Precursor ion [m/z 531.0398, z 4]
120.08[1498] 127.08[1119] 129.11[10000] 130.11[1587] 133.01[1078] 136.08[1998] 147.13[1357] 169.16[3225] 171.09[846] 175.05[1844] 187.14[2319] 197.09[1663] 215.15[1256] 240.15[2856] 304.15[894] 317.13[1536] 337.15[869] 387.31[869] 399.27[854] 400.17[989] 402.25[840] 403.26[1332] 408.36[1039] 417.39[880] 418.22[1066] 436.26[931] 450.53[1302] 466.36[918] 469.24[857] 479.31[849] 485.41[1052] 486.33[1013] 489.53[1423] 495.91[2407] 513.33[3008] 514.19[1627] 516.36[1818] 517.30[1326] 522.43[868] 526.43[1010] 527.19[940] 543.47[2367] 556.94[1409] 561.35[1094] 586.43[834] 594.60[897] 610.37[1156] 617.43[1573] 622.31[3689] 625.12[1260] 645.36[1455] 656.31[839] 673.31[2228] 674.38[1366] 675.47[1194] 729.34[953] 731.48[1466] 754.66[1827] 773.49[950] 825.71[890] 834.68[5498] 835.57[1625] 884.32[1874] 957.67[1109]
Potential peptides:
#1 EKPVC(+57.02)GTTYKALKEIVER, very strong
Precursor mass error: +0.1 ppm
Explained intensity: 32%
Bond coverage: 13 of 17
Species: Mus musculus
Neutral mass: 2120.130 Da
Annotated peaks:
136.08 → imm. Y
175.05 → y1
240.15 → b2-H2O
304.15 → y2
337.15 → b3-H2O
403.26 → y3
436.26 → b4-H2O
516.36 → y4
543.47 → y9^2
622.31 → y16^3
625.12 → y10^2
645.36 → y5
754.66 → y13^2
773.49 → y6
834.68 → y14^2
884.32 → y15^2
957.67 → y8

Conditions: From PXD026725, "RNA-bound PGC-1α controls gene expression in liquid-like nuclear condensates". The sample was prepared from Mus musculus. The digestion used trypsin. Fragment m/z values are accurate only to about 0.5.